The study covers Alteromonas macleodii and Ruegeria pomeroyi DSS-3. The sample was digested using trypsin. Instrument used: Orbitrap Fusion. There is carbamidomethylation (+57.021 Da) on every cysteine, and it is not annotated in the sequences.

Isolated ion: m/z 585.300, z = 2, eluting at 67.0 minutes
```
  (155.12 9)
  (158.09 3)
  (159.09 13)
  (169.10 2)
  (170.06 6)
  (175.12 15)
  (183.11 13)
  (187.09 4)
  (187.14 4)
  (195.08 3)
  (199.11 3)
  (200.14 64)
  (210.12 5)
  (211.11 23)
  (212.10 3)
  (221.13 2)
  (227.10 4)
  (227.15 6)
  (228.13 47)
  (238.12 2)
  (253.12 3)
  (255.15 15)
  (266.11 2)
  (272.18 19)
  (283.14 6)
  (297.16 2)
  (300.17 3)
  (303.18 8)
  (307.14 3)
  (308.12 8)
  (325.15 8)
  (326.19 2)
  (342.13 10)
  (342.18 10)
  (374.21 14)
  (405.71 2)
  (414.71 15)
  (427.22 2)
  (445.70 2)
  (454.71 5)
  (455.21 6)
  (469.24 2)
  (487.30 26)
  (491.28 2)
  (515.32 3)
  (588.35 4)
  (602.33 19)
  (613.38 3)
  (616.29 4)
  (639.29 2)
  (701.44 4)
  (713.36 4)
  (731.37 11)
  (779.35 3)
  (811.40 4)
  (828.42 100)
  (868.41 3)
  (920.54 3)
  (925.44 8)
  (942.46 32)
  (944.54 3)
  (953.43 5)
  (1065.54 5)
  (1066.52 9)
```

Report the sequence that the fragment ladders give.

The precursor appears at m/z 585.300 with charge 2+; its neutral mass is 1168.585 Da.

y-ion series, C-terminus onward, starting at 19.018 (water plus a proton):
y1 175.12: +156.10 = R
y 303.18: +128.06 = a gap that fits Q, or A + G (order open)
y 374.21: +71.03 = A
y 487.30: +113.09 = L/I
y 602.33: +115.03 = D
y 731.37: +129.04 = E
y 828.42: +97.05 = P
y 942.46: +114.04 = N
Difference between MH+ and the last y ion: 227.13 = a gap that fits A + R, or L/I + N, or Q + V (order open)

b series | from N-terminus | start H+ (1.007):
b2 228.13: +227.12 = a gap that fits A + R, or L/I + N, or Q + V (order open)
b3 342.18: +114.05 = N

These steps get as far as {227.12}NPEDLA{128.06}R, leaving the gaps open. L is written for L/I.

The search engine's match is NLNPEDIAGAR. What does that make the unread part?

Gap 227.12 -> NL (227.127)
Gap 128.06 -> GA (128.059)
The whole peptide comes to 1168.584 Da, against 1168.585 measured.

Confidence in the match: 0.99
Assigned peaks: 175.12 is y1, 303.18 is y3, 374.21 is y4, 487.30 is y5, 602.33 is y6, 731.37 is y7, 828.42 is y8, 414.71 is y8++, 942.46 is y9, 228.13 is b2, 342.18 is b3, 158.09 is y1-NH3, 713.36 is y7-H2O, 405.71 is y8-H2O++, 925.44 is y9-NH3, 210.12 is b2-H2O, 211.11 is b2-NH3, 325.15 is b3-NH3, 779.35 is b7-NH3, 200.14 is a2, 199.11 is internal PE-CO, 212.10 is internal NP, 227.10 is internal PE, 342.13 is internal PED, 455.21 is internal PEDI